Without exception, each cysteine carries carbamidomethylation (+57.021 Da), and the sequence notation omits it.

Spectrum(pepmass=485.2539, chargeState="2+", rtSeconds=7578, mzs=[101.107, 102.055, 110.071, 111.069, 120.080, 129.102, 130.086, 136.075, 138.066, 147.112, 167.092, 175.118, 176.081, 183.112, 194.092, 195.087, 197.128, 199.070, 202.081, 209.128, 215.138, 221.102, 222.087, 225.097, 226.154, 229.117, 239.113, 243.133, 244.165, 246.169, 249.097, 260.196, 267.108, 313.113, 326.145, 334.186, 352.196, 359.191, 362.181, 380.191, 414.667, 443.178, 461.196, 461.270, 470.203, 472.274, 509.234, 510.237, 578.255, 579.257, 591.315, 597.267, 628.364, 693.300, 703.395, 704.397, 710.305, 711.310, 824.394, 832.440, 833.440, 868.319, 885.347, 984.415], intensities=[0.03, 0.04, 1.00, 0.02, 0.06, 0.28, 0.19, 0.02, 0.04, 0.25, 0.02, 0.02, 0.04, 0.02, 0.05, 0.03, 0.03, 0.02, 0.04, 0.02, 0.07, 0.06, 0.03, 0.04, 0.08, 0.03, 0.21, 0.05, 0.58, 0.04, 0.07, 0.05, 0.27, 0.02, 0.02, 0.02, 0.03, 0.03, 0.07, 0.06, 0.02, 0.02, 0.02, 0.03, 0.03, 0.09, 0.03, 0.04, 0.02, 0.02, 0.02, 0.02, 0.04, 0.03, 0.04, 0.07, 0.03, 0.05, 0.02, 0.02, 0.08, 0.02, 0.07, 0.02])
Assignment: HEIESNLK
Reliability: almost certain, 99%
Competing matches: none in contention
Modifications: none
Molecular formula: C41H68N12O15
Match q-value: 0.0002
Measured neutral mass: 968.493 Da
Residues whose order the peaks leave open: S5-N6
Labelled peaks:
  101.107 imm(K)
  102.055 imm(E)
  110.071 imm(H)
  129.102 y_1-H2O
  130.086 y_1-NH3
  147.112 y_1
  202.081 internal SN
  239.113 a_2
  243.133 internal EI
  249.097 b_2-H2O
  260.196 y_2
  267.108 b_2
  362.181 b_3-H2O
  380.191 b_3
  461.270 y_4
  509.234 b_4
  578.255 b_5-H2O
  703.395 y_6
  710.305 b_6
  832.440 y_7
Probably mixed in: ITHSCNDGVIDPK [z=3] - b_2 215.138, y_2 244.165, b_3 352.196, y_3 359.191, y_4 472.274, y_6 628.364, b_8 885.347, b_9 984.415

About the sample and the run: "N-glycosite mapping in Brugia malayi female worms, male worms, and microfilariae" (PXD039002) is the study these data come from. The sample is from Brugia malayi. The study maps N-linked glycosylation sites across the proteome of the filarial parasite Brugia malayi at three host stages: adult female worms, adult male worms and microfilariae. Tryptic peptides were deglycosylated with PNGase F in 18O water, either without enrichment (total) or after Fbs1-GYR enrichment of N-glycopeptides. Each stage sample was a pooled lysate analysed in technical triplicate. Experimental condition: material: whole worms; time: adult male; treatment: PNGase F deglycosylation in 18O water; extract: total tryptic peptides (no enrichment). Proteins were digested with trypsin. Acquisition was done on Q Exactive.